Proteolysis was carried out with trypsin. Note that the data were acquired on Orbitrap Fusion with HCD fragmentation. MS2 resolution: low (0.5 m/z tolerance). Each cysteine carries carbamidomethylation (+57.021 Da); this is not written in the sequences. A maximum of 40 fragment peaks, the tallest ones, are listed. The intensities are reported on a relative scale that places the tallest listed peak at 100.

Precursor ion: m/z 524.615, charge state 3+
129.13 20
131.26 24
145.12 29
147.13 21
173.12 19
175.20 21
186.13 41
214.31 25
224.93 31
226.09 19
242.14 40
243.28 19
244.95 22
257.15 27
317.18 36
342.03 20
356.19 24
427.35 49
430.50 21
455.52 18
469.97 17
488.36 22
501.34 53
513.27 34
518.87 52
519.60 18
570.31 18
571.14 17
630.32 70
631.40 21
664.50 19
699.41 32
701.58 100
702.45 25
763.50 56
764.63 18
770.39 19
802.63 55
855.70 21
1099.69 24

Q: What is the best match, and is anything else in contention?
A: IQNVDEATAEALGLK
Probability correct: 99%
Not ruled out: -

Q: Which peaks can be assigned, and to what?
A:
129.13 y1-H2O
147.13 y1
242.14 b2
317.18 y3
356.19 b3
427.35 b8-H2O++
501.34 y5
518.87 p-H2O+++
570.31 b5
630.32 y6
631.40 y6 M+1
699.41 b6
701.58 y7
702.45 y7 M+1
770.39 b7
802.63 y8

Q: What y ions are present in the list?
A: y1, y3, y5, y6, y7 and y8.